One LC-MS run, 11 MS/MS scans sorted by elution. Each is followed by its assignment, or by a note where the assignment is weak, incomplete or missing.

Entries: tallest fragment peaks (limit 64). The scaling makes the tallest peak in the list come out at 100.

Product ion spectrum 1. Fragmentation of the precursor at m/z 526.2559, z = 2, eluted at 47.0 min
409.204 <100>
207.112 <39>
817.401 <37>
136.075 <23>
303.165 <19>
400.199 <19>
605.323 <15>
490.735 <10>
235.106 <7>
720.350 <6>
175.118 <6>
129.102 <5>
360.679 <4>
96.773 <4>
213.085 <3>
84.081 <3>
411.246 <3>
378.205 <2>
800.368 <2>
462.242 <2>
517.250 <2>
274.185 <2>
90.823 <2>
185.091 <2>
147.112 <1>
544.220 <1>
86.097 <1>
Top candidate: AYPDH[+57.0215]HVR
Confidence: 0.70
Not ruled out: anything else [0.30]
Fragment assignments: [(136.075, "Y immonium"), (175.118, "y1"), (185.091, "internal PD-CO"), (207.112, "a2"), (213.085, "internal PD"), (235.106, "b2"), (274.185, "y2"), (303.165, "y4++"), (360.679, "y5++"), (400.199, "y6-H2O++"), (409.204, "y6++"), (411.246, "y3"), (490.735, "y7++"), (517.250, "parent-H2O++"), (544.220, "internal PDH[+57.0215]H"), (605.323, "y4"), (720.350, "y5"), (800.368, "y6-NH3"), (817.401, "y6")]

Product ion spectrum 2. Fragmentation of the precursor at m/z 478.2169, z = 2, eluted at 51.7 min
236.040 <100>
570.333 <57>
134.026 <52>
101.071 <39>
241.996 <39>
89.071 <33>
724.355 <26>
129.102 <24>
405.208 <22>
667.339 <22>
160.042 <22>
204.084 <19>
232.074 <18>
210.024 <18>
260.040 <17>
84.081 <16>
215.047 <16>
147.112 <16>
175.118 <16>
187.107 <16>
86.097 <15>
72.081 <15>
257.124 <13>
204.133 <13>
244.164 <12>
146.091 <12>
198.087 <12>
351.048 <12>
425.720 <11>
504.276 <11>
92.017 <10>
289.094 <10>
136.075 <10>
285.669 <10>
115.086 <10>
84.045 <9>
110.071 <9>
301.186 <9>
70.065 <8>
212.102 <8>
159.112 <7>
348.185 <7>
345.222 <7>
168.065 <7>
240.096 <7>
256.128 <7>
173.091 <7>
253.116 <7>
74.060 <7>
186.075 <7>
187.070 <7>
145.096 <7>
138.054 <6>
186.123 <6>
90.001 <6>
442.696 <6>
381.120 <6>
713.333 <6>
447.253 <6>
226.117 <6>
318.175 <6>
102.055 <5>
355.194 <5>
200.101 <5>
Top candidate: not identified

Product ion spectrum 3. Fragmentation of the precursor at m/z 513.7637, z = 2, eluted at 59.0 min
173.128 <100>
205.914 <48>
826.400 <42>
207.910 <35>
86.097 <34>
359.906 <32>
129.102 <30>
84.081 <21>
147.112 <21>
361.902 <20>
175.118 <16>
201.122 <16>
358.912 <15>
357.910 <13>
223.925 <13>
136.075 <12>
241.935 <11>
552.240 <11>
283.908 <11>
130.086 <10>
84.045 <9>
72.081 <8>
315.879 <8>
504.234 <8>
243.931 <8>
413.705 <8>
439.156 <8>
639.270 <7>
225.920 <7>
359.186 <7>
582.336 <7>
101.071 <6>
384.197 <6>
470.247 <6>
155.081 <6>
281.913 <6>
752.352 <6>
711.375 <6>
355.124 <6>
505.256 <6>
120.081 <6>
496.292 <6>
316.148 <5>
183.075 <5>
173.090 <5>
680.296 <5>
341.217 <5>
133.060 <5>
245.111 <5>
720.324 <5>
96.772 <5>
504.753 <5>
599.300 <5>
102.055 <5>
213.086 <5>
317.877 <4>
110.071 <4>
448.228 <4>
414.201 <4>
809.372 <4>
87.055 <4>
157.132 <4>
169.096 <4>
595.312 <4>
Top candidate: SIDEH[+57.0215]IQK
Confidence: 0.75
Not ruled out: anything else [0.25]
Fragment assignments: [(84.045, "E-H2O immonium"), (84.081, "K-NH3 immonium"), (86.097, "L/I immonium"), (101.071, "Q immonium"), (102.055, "E immonium"), (110.071, "H immonium"), (129.102, "y1-H2O"), (130.086, "y1-NH3"), (147.112, "y1"), (173.128, "a2"), (201.122, "b2"), (316.148, "b3"), (413.705, "y6++"), (439.156, "internal DEH[+57.0215]"), (470.247, "y7++"), (504.753, "parent-H2O++"), (505.256, "parent-H2O++ isotope"), (552.240, "internal IDEH[+57.0215]"), (582.336, "y4"), (639.270, "b5"), (711.375, "y5"), (752.352, "b6"), (809.372, "y6-NH3"), (826.400, "y6")]

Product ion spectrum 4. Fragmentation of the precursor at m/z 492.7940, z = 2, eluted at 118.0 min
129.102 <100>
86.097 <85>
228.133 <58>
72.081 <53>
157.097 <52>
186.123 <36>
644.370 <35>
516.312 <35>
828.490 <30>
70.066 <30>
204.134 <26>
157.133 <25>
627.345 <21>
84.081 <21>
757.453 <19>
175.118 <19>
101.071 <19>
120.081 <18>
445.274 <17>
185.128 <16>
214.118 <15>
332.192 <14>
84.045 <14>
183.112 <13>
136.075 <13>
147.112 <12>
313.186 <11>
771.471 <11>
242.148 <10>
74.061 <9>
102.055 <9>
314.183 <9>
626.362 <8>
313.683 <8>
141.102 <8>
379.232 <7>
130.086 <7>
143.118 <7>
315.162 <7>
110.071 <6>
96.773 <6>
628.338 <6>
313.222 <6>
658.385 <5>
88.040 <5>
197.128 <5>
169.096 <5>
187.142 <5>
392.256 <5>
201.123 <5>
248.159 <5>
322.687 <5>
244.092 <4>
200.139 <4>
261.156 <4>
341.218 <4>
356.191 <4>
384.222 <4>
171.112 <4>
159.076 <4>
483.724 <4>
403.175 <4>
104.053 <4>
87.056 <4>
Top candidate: GVALQALQGK
Confidence: 0.99
Fragment assignments: [(72.081, "V immonium"), (84.045, "Q-NH3 immonium"), (84.081, "K-NH3 immonium"), (86.097, "L/I immonium"), (101.071, "Q immonium"), (129.102, "a2"), (130.086, "y1-NH3"), (143.118, "internal VA-CO"), (147.112, "y1"), (157.097, "b2"), (157.133, "internal AL-CO"), (171.112, "internal VA"), (185.128, "internal AL"), (186.123, "y2-H2O"), (200.139, "a3"), (204.134, "y2"), (228.133, "b3"), (242.148, "internal LQ"), (313.186, "internal ALQ"), (313.222, "a4"), (314.183, "y3-H2O"), (315.162, "y3-NH3"), (322.687, "y6++"), (332.192, "y3"), (341.218, "b4"), (379.232, "y7++"), (384.222, "internal ALQA"), (445.274, "y4"), (516.312, "y5"), (627.345, "y6-NH3"), (644.370, "y6"), (757.453, "y7"), (828.490, "y8")]

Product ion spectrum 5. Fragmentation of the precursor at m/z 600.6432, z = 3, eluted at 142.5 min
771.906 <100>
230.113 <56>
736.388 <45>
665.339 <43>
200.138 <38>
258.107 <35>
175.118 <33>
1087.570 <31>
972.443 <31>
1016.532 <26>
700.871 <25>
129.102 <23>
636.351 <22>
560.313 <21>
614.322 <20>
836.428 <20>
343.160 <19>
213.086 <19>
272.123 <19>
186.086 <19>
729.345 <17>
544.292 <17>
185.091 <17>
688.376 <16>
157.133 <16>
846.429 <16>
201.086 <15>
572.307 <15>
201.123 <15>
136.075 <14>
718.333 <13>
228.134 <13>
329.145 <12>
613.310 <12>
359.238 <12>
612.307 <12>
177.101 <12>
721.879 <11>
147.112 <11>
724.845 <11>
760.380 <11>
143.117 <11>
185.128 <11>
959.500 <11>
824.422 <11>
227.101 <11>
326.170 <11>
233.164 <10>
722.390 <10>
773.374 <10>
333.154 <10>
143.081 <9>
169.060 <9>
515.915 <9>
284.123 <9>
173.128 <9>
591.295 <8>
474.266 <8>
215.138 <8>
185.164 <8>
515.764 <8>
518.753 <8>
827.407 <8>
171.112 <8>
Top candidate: [+57.0215]-AEAAEAIAGLKEDDAIR
Confidence: 0.70
Not ruled out: AE[+57.0215]AAEAIAGLKEDDAIR [0.10]; anything else [0.20]
Fragment assignments, taking the likeliest candidate: [(143.081, "internal AA"), (143.117, "internal GL-CO"), (157.133, "internal AI-CO"), (171.112, "internal GL"), (175.118, "y1"), (185.128, "internal AI"), (201.086, "internal EA"), (230.113, "a2"), (258.107, "b2"), (272.123, "internal EAA"), (329.145, "b3"), (343.160, "internal AAEA"), (359.238, "y3"), (474.266, "y4"), (544.292, "y10++"), (636.351, "y12++"), (700.871, "y13++"), (718.333, "y6"), (736.388, "y14++"), (771.906, "y15++"), (836.428, "y16++"), (846.429, "y7"), (1016.532, "y9"), (1087.570, "y10")]

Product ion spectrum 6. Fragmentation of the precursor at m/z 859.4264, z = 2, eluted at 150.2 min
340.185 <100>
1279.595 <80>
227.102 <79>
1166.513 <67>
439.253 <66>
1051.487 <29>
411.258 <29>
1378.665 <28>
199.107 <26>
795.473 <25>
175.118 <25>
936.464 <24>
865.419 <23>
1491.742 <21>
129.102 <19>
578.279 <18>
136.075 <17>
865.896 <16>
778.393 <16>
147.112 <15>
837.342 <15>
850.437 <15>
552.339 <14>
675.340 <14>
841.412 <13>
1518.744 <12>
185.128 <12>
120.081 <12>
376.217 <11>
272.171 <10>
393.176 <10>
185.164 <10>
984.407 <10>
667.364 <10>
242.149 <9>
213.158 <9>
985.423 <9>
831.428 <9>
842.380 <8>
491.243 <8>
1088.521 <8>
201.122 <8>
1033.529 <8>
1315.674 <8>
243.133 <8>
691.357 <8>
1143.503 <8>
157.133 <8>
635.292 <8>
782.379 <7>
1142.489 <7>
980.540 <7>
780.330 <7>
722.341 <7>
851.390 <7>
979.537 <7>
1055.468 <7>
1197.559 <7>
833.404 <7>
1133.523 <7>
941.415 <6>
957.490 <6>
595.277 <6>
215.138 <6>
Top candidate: PELVIDDASSLSDTQK
Confidence: 0.99
Fragment assignments: [(129.102, "y1-H2O"), (147.112, "y1"), (185.164, "internal LV-CO"), (199.107, "a2"), (201.122, "internal SL"), (213.158, "internal LV"), (215.138, "internal EL-CO"), (227.102, "b2"), (243.133, "internal EL"), (340.185, "b3"), (376.217, "y3"), (411.258, "a4"), (439.253, "b4"), (491.243, "y4"), (552.339, "b5"), (578.279, "y5"), (667.364, "b6"), (691.357, "y6"), (778.393, "y7"), (865.419, "y8"), (936.464, "y9"), (1051.487, "y10"), (1166.513, "y11"), (1279.595, "y12"), (1378.665, "y13"), (1491.742, "y14")]

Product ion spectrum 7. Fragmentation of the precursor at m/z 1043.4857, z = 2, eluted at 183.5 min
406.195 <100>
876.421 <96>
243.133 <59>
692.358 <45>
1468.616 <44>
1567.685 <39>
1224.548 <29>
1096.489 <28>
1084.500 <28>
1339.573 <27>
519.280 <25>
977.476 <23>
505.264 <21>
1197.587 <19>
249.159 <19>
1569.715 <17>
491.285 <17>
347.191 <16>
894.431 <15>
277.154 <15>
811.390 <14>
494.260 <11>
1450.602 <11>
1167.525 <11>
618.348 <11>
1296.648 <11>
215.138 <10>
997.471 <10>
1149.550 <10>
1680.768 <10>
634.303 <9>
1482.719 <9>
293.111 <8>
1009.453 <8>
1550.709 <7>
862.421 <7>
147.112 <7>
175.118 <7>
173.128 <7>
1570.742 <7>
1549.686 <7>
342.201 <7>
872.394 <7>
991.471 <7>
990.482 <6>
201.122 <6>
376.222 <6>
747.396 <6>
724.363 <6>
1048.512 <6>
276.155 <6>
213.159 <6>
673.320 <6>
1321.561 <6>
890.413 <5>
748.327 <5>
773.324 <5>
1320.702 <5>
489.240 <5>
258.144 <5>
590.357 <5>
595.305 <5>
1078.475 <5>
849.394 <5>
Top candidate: IEYIVEDGASDW[+15.9949]PTFAEK
Confidence: 0.90
Fragment assignments: [(147.112, "y1"), (213.159, "internal IV"), (215.138, "a2"), (243.133, "b2"), (249.159, "internal YI-CO"), (258.144, "y2-H2O"), (276.155, "y2"), (277.154, "internal YI"), (293.111, "internal EY"), (342.201, "internal IVE"), (347.191, "y3"), (376.222, "internal YIV"), (406.195, "b3"), (491.285, "a4"), (494.260, "y4"), (505.264, "internal EYIV"), (519.280, "b4"), (590.357, "a5"), (595.305, "y5"), (618.348, "b5"), (692.358, "y6"), (747.396, "b6"), (862.421, "b7"), (876.421, "y7-H2O"), (894.431, "y7"), (990.482, "b9"), (1009.453, "y8"), (1078.475, "y9-H2O"), (1096.489, "y9"), (1167.525, "y10"), (1224.548, "y11"), (1321.561, "y12-H2O"), (1339.573, "y12"), (1450.602, "y13-H2O"), (1468.616, "y13"), (1549.686, "y14-H2O"), (1567.685, "y14"), (1680.768, "y15")]

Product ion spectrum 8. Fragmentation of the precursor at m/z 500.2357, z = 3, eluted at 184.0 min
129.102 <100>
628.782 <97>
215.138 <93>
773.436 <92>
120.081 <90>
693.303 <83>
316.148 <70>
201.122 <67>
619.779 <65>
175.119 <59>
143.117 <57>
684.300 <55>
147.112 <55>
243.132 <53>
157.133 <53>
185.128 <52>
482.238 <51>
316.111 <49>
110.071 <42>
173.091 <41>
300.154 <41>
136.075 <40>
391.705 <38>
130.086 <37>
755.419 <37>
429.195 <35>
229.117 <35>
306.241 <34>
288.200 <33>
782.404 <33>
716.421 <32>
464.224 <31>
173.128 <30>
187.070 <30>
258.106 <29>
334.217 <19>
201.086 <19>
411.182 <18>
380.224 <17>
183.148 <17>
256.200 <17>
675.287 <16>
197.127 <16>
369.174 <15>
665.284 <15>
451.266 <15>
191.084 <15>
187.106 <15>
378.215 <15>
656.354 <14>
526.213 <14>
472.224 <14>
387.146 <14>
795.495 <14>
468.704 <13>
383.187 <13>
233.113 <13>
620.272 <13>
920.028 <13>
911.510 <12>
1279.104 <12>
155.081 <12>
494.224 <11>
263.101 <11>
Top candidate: no confident match

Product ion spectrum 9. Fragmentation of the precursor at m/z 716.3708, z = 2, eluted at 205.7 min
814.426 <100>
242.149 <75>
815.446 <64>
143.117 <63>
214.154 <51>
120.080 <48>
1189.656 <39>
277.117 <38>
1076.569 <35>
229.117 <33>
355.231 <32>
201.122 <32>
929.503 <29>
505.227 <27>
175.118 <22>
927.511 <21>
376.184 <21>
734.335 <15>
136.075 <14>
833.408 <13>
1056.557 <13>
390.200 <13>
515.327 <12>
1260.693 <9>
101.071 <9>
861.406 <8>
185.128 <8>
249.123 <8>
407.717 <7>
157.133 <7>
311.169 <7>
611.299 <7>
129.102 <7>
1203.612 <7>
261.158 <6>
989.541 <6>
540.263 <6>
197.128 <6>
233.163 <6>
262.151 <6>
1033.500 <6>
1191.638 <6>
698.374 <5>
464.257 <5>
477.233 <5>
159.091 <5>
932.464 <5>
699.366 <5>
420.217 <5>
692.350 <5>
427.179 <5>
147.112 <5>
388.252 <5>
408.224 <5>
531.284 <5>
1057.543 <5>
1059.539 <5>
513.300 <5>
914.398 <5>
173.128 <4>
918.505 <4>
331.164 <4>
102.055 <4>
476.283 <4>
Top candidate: DLFELPAEE[+57.0215]LAK
Confidence: 0.15
Not ruled out: DLFELPAE[+57.0215]ELAK [0.15]; anything else [0.70]
Fragment assignments, taking the likeliest candidate: [(102.055, "E immonium"), (120.080, "F immonium"), (129.102, "y1-H2O"), (147.112, "y1"), (201.122, "a2"), (229.117, "b2"), (376.184, "b3"), (390.200, "internal LFE"), (407.717, "y7++"), (464.257, "y8++"), (477.233, "a4"), (505.227, "b4"), (699.366, "y6-H2O"), (814.426, "y7"), (927.511, "y8"), (1056.557, "y9"), (1203.612, "y10")]

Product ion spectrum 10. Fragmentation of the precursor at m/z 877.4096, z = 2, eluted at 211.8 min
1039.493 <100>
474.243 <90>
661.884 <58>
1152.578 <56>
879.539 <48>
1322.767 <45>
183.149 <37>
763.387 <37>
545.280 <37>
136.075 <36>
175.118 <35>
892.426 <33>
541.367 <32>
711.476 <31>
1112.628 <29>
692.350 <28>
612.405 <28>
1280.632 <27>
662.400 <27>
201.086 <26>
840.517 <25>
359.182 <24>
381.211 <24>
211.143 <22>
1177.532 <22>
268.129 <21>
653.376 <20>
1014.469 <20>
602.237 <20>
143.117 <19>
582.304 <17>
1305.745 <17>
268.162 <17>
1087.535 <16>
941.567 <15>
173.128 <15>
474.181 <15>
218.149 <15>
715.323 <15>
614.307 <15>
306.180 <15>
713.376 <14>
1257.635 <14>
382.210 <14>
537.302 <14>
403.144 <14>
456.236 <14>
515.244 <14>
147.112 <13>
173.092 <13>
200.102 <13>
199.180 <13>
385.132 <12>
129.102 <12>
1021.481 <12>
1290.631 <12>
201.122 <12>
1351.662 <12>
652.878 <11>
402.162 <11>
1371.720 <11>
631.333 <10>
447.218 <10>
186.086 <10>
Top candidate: AESDAQIFEAFAPW[+15.9949]R
Confidence: 0.65
Not ruled out: AESDAQIFEAFAP[+15.9949]WR [0.05]; anything else [0.30]
Fragment assignments, taking the likeliest candidate: [(173.092, "a2"), (175.118, "y1"), (201.086, "b2"), (359.182, "y2-H2O"), (385.132, "b4-H2O"), (402.162, "internal SDAQ"), (403.144, "b4"), (456.236, "y3-H2O"), (474.181, "b5"), (474.243, "y3"), (545.280, "y4"), (602.237, "b6"), (692.350, "y5"), (715.323, "b7"), (763.387, "y6"), (892.426, "y7"), (1021.481, "y8-H2O"), (1039.493, "y8"), (1152.578, "y9"), (1280.632, "y10"), (1351.662, "y11")]

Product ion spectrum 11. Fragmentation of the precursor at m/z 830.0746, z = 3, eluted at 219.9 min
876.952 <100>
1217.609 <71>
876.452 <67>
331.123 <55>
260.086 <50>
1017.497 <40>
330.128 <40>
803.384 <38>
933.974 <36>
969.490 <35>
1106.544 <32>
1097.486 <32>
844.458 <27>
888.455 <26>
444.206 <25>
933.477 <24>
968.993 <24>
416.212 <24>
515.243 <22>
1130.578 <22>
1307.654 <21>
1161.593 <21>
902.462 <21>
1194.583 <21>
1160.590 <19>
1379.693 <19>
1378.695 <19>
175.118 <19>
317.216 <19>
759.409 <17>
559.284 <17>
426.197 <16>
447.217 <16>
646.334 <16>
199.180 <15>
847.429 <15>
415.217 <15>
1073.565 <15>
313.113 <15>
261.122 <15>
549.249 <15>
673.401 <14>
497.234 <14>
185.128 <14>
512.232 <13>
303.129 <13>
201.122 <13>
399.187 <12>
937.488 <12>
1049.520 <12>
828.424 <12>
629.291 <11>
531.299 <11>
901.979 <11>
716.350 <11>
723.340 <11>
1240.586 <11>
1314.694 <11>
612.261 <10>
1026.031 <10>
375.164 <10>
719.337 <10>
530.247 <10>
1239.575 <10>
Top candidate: ITHPDPSVFEAWGFVSEESPVR picked at isotope +2
Confidence: 0.90
Fragment assignments: [(175.118, "y1"), (415.217, "b8-H2O++"), (716.350, "y6"), (719.337, "b13++"), (803.384, "y7"), (847.429, "b8"), (902.462, "y8"), (1049.520, "y9"), (1106.544, "y10"), (1194.583, "b11")]

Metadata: Experimental condition: organism: Synechococcus; treatment: cyanophage infection. Enzymatic digestion was performed using trypsin. The instrument in this experiment was Q Exactive; ions were fragmented by HCD.